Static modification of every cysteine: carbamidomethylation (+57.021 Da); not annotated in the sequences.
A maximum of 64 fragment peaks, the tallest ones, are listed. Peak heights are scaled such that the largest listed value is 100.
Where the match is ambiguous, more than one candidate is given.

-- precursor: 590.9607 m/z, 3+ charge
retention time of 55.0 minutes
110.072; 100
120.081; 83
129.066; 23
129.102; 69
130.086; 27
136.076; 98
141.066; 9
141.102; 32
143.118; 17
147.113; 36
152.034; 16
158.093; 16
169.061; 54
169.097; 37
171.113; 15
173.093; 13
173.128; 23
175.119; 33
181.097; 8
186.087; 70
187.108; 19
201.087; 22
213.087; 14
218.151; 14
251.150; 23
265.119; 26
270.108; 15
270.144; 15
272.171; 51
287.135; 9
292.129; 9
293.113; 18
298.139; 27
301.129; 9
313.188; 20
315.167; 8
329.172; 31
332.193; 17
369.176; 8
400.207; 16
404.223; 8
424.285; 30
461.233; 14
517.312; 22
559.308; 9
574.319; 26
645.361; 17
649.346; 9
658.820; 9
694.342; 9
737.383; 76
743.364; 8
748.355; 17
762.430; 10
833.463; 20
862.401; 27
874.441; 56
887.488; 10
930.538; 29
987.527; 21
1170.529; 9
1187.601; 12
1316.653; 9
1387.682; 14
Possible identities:
1. GQTPAEAELHYLENAK, 99%
PTMs: none | Elemental formula: C77H119N21O27 | Precursor mass error: +1.0 ppm | Share of listed intensity explained: 59% | Backbone bonds with an ion: 13 of 15 | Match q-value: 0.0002 | Protein: Moesin/ezrin/radixin homolog 1 (LOC408792, A0A7M7L620) | Position in protein: 202-217 | Protein's organism: Apis mellifera
Peak labels: 110.07 imm. H; 129.10 y1-H2O; 130.09 y1-NH3; 136.08 imm. Y; 141.10 PA-CO internal; 147.11 y1; 158.09 a2; 169.06 b2-NH3; 169.10 PA internal; 173.09 AE-CO internal; 186.09 b2; 201.09 AE internal; 218.15 y2; 251.15 LH internal; 270.11 b3-NH3; 270.14 TPA internal; 287.14 b3; 298.14 PAE internal; 301.13 HY internal; 315.17 y3-NH3; 332.19 y3; 369.18 PAEA internal; 461.23 y4; 574.32 y5; 694.34 y12++; 737.38 y6; 874.44 y7; 987.53 y8; 1187.60 y10; 1316.65 y11; 1387.68 y12

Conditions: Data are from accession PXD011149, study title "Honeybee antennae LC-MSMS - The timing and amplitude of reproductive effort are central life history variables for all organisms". Sample source (organism): Apis mellifera. Enzyme used for proteolysis: trypsin. Measured on Q Exactive.